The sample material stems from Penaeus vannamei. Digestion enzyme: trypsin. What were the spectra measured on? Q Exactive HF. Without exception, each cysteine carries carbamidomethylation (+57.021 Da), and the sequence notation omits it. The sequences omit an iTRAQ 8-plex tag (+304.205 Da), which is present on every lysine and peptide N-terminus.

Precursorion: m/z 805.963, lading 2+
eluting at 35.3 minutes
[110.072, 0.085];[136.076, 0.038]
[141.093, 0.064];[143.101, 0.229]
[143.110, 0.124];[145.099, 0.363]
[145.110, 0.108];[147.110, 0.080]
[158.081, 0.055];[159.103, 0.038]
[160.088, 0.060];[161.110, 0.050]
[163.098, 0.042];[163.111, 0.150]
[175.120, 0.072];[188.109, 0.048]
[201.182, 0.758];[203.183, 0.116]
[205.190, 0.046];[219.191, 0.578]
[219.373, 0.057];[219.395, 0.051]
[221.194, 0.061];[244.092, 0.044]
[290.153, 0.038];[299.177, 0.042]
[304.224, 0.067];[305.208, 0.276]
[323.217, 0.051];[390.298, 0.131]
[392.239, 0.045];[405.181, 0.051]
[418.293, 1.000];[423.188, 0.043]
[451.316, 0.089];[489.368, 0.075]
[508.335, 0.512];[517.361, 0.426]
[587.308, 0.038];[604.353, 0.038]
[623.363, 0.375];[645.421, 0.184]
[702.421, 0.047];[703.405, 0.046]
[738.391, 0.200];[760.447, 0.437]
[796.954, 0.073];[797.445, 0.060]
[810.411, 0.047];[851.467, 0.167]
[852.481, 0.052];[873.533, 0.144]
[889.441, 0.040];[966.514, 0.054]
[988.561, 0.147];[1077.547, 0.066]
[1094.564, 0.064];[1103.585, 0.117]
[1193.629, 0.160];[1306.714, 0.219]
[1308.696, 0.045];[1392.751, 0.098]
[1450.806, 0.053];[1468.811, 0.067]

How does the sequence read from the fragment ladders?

In neutral form, the 2+ precursor at m/z 805.963 has a mass of 1609.911 Da.

y fragments, read from the C-terminus, starting with one water and one proton (19.018):
y1 451.316: +432.298 = K(+304.21)
y2 508.335: +57.019 = G
y3 623.363: +115.028 = D
y4 738.391: +115.028 = tentatively D
y5 851.467: +113.076 = L/I
y7 1094.564: +243.097 = tentatively D + Q, or E + N, or G + W, order unknown
y8 1193.629: +99.065 = V
From the last y ion to the whole peptide (MH+): 417.29 = L/I with the terminal +304.21

From a start of one proton (1.007), the b ions read from the N-terminal end:
b1 418.293: +417.286 = L/I with the terminal +304.21
b2 517.361: +99.068 = V
b3 645.421: +128.060 = Q
b4 760.447: +115.026 = D
b5 873.533: +113.086 = L/I
b6 988.561: +115.028 = tentatively D
b7 1103.585: +115.024 = D
Going from the last b ion to the whole peptide (MH+ minus water): 489.32 = tentatively G + K(+304.21), order unknown

Together the steps give LVQDL[115.028]DGK, with each open stretch written as its mass. Mass does not tell L from I, so L stands for either.

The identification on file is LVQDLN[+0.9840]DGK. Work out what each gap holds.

115.028 Da is N[+0.9840], whose residues add up to 115.027.
Total: 1609.914 Da calculated, 1609.911 Da from the precursor.

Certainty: 99%
Annotation:
244.092: int. QD
390.298: a(1)
418.293: b(1)
451.316: y(1)
489.368: a(2)
508.335: y(2)
517.361: b(2)
623.363: y(3)
645.421: b(3)
738.391: y(4)
760.447: b(4)
796.954: p-H2O²⁺
797.445: p-NH3²⁺
851.467: y(5)
873.533: b(5)
988.561: b(6)
1094.564: y(7)
1103.585: b(7)
1193.629: y(8)